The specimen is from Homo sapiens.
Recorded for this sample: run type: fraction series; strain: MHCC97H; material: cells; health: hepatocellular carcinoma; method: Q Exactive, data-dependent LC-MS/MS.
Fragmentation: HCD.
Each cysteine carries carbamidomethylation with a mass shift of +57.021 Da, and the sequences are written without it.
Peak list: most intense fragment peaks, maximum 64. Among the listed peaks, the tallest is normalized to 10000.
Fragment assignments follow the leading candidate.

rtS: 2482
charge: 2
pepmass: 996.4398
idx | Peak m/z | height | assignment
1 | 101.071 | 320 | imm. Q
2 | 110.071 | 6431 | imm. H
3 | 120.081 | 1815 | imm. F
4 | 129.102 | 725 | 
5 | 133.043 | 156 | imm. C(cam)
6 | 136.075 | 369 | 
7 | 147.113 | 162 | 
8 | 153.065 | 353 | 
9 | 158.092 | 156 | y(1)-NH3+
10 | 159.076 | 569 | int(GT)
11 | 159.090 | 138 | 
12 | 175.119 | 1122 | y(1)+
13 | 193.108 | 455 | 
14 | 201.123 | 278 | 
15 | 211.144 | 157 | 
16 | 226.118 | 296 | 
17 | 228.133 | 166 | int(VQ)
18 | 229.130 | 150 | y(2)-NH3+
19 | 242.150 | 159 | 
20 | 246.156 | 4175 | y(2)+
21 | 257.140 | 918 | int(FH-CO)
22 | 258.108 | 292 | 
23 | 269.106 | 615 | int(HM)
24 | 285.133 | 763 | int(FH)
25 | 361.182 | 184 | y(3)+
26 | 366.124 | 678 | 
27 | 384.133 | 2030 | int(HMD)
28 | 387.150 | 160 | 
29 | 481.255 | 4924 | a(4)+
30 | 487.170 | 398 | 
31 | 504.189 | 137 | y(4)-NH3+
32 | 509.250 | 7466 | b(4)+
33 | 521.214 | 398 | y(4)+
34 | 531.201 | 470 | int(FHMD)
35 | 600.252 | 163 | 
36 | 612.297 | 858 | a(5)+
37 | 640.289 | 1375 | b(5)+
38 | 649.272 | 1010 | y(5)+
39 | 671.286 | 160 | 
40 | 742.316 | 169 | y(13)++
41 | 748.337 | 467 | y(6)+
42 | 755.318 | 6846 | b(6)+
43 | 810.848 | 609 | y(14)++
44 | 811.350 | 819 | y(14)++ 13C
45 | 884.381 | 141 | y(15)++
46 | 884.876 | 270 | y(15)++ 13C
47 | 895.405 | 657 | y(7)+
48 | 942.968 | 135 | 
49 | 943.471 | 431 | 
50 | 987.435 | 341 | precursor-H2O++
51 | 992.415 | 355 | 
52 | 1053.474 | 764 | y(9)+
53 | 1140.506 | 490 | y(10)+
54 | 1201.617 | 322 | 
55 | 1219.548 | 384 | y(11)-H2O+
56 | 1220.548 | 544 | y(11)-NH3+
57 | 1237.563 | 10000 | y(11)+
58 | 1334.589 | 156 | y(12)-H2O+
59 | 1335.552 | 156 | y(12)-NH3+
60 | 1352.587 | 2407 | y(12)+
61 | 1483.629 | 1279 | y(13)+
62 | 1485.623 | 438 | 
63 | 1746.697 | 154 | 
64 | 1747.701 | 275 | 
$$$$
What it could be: {"[Gln->pyro-Glu]-QLFHMDPSGTFVQCDAR": "99%"}
PTMs: cyclisation to pyroglutamate on the N-terminus; Mass error: -0.8 ppm; Bonds covered: 14 of 16; Protein's organism: Homo sapiens